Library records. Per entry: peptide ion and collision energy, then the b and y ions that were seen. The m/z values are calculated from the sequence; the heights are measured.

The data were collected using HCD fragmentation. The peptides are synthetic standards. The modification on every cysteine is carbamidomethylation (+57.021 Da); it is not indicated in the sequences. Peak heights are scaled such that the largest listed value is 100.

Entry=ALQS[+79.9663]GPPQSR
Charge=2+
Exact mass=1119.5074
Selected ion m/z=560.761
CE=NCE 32
Peak,m/z,intensity,Annotation
1,175.119,17,y1
2,185.128,50,b2
3,262.151,56,y2
4,292.661,34,y5^2
5,313.187,15,b3
6,390.210,24,y3
7,468.700,24,y8^2
8,487.262,91,y4
9,525.242,9,y9^2
10,584.315,91,y5
11,641.337,100,y6
12,808.335,63,y7
13,936.393,6,y8
END

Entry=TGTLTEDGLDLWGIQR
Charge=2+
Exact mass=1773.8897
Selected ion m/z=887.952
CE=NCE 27
Peak,m/z,intensity,Annotation
1,159.076,7,b2
2,175.119,19,y1
3,260.124,65,b3
4,303.178,40,y2
5,373.208,18,b4
6,416.262,10,y3
7,473.283,100,y4
8,603.298,13,b6
9,659.362,67,y5
10,718.325,11,b7
11,772.446,42,y6
12,775.347,7,b8
13,887.473,68,y7
14,1000.557,19,y8
15,1003.458,12,b10
16,1057.579,68,y9
17,1116.542,7,b11
18,1172.606,93,y10
19,1301.648,69,y11
20,1402.696,86,y12
21,1515.780,8,y13
END

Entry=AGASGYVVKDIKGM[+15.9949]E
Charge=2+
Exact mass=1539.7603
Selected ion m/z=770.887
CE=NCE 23
Peak,m/z,intensity,Annotation
1,129.066,2,b2
2,148.060,2,y1
3,200.103,6,b3
4,287.135,11,b4
5,295.096,17,y2
6,344.156,13,b5
7,352.117,74,y3
8,480.212,43,y4
9,507.220,36,b6
10,593.296,64,y5
11,595.332,11,b12^2
12,599.313,13,y10^2
13,606.288,49,b7
14,623.843,9,b13^2
15,627.824,26,y11^2
16,671.340,45,y12^2
17,697.361,100,b14^2
18,705.357,43,b8
19,706.858,38,y13^2
20,708.323,38,y6
21,735.369,21,y14^2
22,833.452,13,b9
23,836.418,55,y7
24,935.487,62,y8
25,948.479,53,b10
26,1034.555,45,y9
27,1061.563,40,b11
28,1189.658,49,b12
29,1197.618,6,y10
30,1246.679,11,b13
31,1254.640,6,y11
END

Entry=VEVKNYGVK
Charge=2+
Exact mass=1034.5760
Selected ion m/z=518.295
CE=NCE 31
Peak,m/z,intensity,Annotation
1,147.113,88,y1
2,229.118,100,b2
3,303.203,8,y3
4,328.187,9,b3
5,354.706,9,y6^2
6,404.240,94,y7^2
7,466.266,9,y4
8,468.761,44,y8^2
9,580.309,42,y5
10,708.404,54,y6
11,733.388,7,b6
12,790.409,15,b7
13,807.472,100,y7
14,889.478,9,b8
15,936.515,30,y8
END

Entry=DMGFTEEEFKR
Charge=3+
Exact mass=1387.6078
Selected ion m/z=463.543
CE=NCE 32
Peak,m/z,intensity,Annotation
1,175.119,63,y1
2,225.645,6,y3^2
3,247.075,33,b2
4,303.214,16,y2
5,304.096,10,b3
6,354.687,6,y5^2
7,419.209,14,y6^2
8,450.282,35,y3
9,469.733,89,y7^2
10,543.267,24,y8^2
11,571.777,87,y9^2
12,579.325,47,y4
13,708.367,100,y5
14,837.410,75,y6
15,938.458,92,y7
END

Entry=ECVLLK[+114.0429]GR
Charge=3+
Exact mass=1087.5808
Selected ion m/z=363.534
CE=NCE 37
Peak,m/z,intensity,Annotation
1,175.119,43,y1
2,232.140,100,y2
3,290.081,39,b2
4,294.185,3,y4^2
5,389.149,17,b3
6,474.278,65,y3
7,587.362,51,y4
8,700.446,16,y5
END

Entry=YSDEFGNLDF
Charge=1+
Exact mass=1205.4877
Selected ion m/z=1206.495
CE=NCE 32
Peak,m/z,intensity,Annotation
1,166.086,18,y1
2,251.103,39,b2
3,281.113,18,y2
4,366.130,100,b3
5,394.197,7,y3
6,495.172,87,b4
7,642.241,24,b5
8,699.262,40,b6
9,813.305,24,b7
10,926.389,22,b8
END

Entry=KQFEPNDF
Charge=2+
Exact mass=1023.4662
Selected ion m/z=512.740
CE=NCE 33
Peak,m/z,intensity,Annotation
1,166.086,100,y1
2,257.161,19,b2
3,281.113,39,y2
4,395.156,9,y3
5,404.229,27,b3
6,492.209,35,y4
7,533.272,78,b4
8,630.325,7,b5
9,744.367,25,b6
10,859.394,40,b7
END

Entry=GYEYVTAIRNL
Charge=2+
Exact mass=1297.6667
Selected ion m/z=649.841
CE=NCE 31
Peak,m/z,intensity,Annotation
1,221.092,42,b2
2,350.135,36,b3
3,402.246,11,y3
4,513.198,10,b4
5,515.330,19,y4
6,586.367,27,y5
7,612.266,3,b5
8,687.415,100,y6
9,713.314,1,b6
10,786.483,52,y7
11,949.547,40,y8
12,1078.589,13,y9
END